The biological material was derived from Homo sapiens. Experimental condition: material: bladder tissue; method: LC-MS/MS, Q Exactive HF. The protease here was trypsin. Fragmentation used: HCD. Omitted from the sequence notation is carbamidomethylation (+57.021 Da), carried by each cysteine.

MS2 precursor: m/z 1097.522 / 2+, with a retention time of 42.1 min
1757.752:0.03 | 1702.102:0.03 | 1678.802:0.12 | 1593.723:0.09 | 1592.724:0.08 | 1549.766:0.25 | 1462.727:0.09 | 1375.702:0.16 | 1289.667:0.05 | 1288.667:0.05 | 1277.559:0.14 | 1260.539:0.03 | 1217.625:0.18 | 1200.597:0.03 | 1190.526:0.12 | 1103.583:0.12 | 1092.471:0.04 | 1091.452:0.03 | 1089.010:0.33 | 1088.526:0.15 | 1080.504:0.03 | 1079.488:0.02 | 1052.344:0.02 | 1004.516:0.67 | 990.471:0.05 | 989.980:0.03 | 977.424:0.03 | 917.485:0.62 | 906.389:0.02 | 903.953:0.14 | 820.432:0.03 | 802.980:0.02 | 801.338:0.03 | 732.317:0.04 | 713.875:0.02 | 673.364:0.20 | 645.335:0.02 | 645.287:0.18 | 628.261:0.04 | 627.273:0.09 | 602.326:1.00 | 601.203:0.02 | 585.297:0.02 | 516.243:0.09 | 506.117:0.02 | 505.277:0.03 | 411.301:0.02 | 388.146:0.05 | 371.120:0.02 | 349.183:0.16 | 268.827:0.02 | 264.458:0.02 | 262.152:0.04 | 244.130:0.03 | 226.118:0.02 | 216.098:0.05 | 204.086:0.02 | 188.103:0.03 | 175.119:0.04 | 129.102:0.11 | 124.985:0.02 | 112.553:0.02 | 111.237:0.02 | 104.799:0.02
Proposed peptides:
1) NTGDKESSSANVSPFAPGVSSR (confidence 0.99)
Mods: none; Elemental formula: C90H144N28O36; Calculated monoisotopic mass: 2193.0298 Da; Share of listed intensity explained: 90%; Backbone bonds with an ion: 18 of 21; Organism: Homo sapiens
Fragment assignments: 602.33 y6, 1004.52 y10, 917.49 y9, 1089.01 precursor-NH3++, 1549.77 y16, 673.36 y7, 645.29 b6, 1217.63 y12, 1375.70 y14, 349.18 y3, 1088.53 precursor-H2O++, 903.95 y18++, 1277.56 b13, 1678.80 y17, 1190.53 b12, 1103.58 y11, 1462.73 y15, 1593.72 b16 isotope, 627.27 b6-H2O, 516.24 b5, 1592.72 b16, 388.15 b4, 1289.67 y13 isotope, 216.10 b2, 1288.67 y13, 732.32 b7, 262.15 y2, 628.26 b6-NH3, 175.12 y1, 977.42 b10, 989.98 y20++, 244.13 int(DK), 1260.54 b13-NH3, 1091.45 b11, 188.10 a2, 801.34 b8-H2O, 820.43 y8, 505.28 y5, 1200.60 y12-NH3, 371.12 b4-NH3, 585.30 y6-NH3, 906.39 b9, 226.12 int(APG)